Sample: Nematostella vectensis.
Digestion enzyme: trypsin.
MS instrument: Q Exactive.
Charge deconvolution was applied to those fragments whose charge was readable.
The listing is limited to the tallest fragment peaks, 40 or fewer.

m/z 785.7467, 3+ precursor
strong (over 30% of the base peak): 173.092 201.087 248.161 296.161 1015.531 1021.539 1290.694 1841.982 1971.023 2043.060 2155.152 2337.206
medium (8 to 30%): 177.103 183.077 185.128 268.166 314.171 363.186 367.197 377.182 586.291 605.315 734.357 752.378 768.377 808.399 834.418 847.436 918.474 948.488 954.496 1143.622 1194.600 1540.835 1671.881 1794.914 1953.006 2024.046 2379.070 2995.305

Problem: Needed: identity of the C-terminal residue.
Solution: Lysine, symbol K.

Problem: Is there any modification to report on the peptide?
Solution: None to report.

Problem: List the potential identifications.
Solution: EALAEGLMHLFKPAIEELDTK, confident, 99%

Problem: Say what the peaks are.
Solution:
| m/z | ion |
|---|---|
| 248.16 | y2+ |
| 363.19 | y3+ |
| 605.32 | y5+ |
| 734.36 | y6+ |
| 847.44 | y7+ |
| 918.47 | y8+ |
| 1015.53 | y9+ |
| 1143.62 | y10+ |
| 1290.69 | y11+ |
| 1540.84 | y13+ |
| 1671.88 | y14+ |
| 1841.98 | y16+ |
| 1971.02 | y17+ |
| 1021.54 | y18++ |
| 2155.15 | y19+ |
| 201.09 | b2+ |
| 314.17 | b3+ |
| 1953.01 | y17-H2O+ |
| 2024.05 | y18-H2O+ |
| 183.08 | b2-H2O+ |
| 296.16 | b3-H2O+ |
| 367.20 | b4-H2O+ |
| 1194.60 | b11-H2O+ |
| 173.09 | a2+ |
| 185.13 | internal-AL |

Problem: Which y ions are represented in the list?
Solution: y2, y3, y5, y6, y7, y8, y9, y10, y11, y13, y14, y16, y17, y18 and y19.

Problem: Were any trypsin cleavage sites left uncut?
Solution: No.

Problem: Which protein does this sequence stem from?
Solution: Biogenesis of lysosome-related organelles complex 1 subunit 7 (NEMVEDRAFT_v1g215046, A7SNP8), residues 16 to 36.